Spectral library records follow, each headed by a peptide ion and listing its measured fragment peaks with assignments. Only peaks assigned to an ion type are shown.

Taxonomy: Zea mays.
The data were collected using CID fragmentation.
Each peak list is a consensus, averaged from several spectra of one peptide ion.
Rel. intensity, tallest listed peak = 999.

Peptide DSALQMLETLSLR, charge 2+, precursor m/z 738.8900
256.09:230 [b3-H2O]
274.10:169 [b3]
288.20:100 [y2]
359.19:135 [a4]
375.23:154 [y3]
387.18:295 [b4]
488.31:141 [y4]
498.21:84 [b5-NH3]
515.24:259 [b5]
516.24:52 [b5 iso1]
537.29:108 [y9-NH3^2]
589.36:386 [y5]
629.25:75 [b6-NH3]
646.28:239 [b6]
718.40:768 [y6]
759.36:193 [b7]
831.48:677 [y7]
888.41:102 [b8]
889.40:89 [b8 iso1]
962.52:999 [y8]
1073.55:111 [y9-NH3]
1090.58:629 [y9]
Certainty: 99%

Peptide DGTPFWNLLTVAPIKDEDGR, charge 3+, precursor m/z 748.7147
232.13:33 [y2]
246.11:62 [a3]
274.10:29 [b3]
353.14:63 [b4-H2O]
385.23:29 [internal-LTVA]
431.20:28 [internal-PFW]
465.22:76 [y8^2]
476.20:33 [y4]
500.75:27 [y9^2]
591.22:52 [y5]
657.34:94 [y12^2]
657.67:999 [y17^3]
713.90:53 [y13^2]
719.32:25 [y6]
742.69:55 [parent-H2O^3]
743.03:246 [parent-NH3^3]
770.90:85 [y14^2]
771.41:132 [internal-PFWNLL]
863.94:129 [y15^2]
864.43:28 [y15^2 iso1]
928.49:34 [y16-H2O^2]
929.46:251 [y8]
937.49:158 [y16^2]
985.99:500 [y17^2]
986.51:769 [y17^2 iso1]
1000.48:51 [y9]
1001.49:59 [y9 iso1]
1002.48:30 [y9 iso2]
1200.60:66 [y11]
1201.61:57 [y11 iso1]
Certainty: 99%